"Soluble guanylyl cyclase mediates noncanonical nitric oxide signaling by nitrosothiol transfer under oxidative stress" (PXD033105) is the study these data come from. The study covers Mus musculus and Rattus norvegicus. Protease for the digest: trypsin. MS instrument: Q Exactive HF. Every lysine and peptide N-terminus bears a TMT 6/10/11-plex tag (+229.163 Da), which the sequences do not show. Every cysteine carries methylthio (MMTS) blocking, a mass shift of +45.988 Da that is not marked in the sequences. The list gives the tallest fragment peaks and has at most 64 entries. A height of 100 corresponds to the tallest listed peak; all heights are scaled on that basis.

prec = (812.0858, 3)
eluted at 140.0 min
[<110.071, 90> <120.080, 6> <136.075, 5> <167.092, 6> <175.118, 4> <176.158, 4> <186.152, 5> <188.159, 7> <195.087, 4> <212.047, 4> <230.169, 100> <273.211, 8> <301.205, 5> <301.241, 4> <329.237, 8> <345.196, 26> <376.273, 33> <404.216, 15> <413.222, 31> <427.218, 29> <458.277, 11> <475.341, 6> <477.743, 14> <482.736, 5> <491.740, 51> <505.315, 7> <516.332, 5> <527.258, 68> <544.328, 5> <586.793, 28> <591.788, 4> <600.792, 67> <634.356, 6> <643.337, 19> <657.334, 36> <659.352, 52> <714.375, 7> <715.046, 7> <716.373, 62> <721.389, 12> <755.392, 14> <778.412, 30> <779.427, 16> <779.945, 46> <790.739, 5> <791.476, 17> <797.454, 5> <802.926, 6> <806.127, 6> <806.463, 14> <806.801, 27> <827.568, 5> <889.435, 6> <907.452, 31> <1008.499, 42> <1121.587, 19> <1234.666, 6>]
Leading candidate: VGGTDGHEAFLLTEGSEEK (very high)
Elemental formula: C100[13C]8H170N24[15N]2O37
Monoisotopic mass: 2433.2429 Da
Precursor mass error: -3.0 ppm
Explained intensity: 70%
Bonds covered: 16 of 18
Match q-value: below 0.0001
Observed mass: 2433.236 Da
Residues the ladder does not order: G2-T4
Peaks accounted for:
* 230.17 = cleaved tag
* 110.07 = immonium H
* 527.26 = b9++
* 600.79 = b10++
* 716.37 = b6
* 659.35 = b5
* 491.74 = b8++
* 1008.50 = y7
* 657.33 = b11++
* 376.27 = y1
* 907.45 = y6
* 778.41 = y5
* 427.22 = b7++
* 1121.59 = y8
* 755.39 = b13-H2O++
* 721.39 = y4
* 329.24 = b1
* 505.32 = y2
* 120.08 = immonium F
* 889.44 = y6-H2O
* 634.36 = y3
* 167.09 = int(GH-CO)
* 1234.67 = y9
* 482.74 = b8-H2O++
* 516.33 = a4
* 544.33 = b4
* 591.79 = b10-H2O++
* 195.09 = int(GH)
* 301.24 = a1